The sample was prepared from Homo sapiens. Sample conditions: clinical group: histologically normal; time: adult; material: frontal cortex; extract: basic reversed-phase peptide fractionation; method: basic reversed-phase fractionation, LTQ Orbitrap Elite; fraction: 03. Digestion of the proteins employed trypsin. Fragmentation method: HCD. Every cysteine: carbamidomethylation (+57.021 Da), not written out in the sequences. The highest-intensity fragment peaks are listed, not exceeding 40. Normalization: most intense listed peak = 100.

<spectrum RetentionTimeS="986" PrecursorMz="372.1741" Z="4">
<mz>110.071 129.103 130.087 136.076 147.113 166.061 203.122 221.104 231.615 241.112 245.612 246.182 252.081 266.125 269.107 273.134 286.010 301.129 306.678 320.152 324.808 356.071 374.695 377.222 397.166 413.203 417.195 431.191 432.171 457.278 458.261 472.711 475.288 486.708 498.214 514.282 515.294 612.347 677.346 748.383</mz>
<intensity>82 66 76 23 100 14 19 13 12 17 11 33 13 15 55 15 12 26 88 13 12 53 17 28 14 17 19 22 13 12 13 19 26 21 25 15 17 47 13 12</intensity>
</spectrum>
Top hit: M(+15.99)THQSHAYHMVK (confident)
Mods: oxidation on M1
Elemental formula: C63H96N20O18S2
Error: +1.3 ppm
Intensity explained: 59%
Bonds covered: 7 of 11
Protein: Cytochrome c oxidase subunit 3 (MT-CO3, P00414)
Measured neutral mass: 1484.667 Da
Peak annotations:
Imm-H	110.07
y1-H2O	129.10
y1-NH3	130.09
Imm-Y	136.08
y1	147.11
int(HM-CO)	241.11
y2	246.18
int(HQ)	266.13
int(HM)	269.11
int(YH-CO)	273.13
int(YH)	301.13
b8+++	324.81
y6++	374.70
y3	377.22
y10+++	413.20
int(YHM)	432.17
b8++	486.71
y4	514.28
y5	677.35
y6	748.38